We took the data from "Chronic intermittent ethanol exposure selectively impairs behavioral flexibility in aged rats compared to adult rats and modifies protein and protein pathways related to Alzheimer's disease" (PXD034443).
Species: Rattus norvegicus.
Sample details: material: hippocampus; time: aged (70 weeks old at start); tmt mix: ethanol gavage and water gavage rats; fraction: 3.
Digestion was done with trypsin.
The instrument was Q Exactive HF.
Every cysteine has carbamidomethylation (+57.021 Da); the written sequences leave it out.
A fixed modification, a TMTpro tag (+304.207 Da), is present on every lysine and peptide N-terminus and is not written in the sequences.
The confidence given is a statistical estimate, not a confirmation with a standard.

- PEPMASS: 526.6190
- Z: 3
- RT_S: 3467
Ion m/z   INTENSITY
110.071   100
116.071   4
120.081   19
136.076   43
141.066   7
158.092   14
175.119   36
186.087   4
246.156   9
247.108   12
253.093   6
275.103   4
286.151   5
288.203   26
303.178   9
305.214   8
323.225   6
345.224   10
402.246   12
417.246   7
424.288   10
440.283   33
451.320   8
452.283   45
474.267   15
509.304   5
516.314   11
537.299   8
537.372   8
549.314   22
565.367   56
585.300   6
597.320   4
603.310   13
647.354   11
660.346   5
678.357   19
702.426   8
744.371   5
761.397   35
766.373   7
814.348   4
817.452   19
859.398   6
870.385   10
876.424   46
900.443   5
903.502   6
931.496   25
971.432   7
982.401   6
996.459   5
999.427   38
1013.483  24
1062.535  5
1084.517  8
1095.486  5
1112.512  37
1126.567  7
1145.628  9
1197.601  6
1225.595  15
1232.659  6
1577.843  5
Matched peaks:
175.119  y1
288.203  y2
417.246  y3
516.314  y4
647.354  y5
761.397  y6
876.424  y7
1013.483  y8
1126.567  y9
452.283  b1
565.367  b2
702.426  b3
817.452  b4
931.496  b5
1062.535  b6
158.092  y1-17
744.371  y6-17
859.398  y7-17
996.459  y8-17
424.288  a1
537.372  a2
903.502  a5
1577.843  parent
253.093  HD internal
110.071  immonium H
120.081  immonium F
305.214  tag ion
Likeliest peptide: FLHDNMVEIR
Confidence in the match: confident, 99%
Error: -0.3 ppm
Intensity explained: 56%
Bonds covered: 9 of 9
Stretches of unproven order: none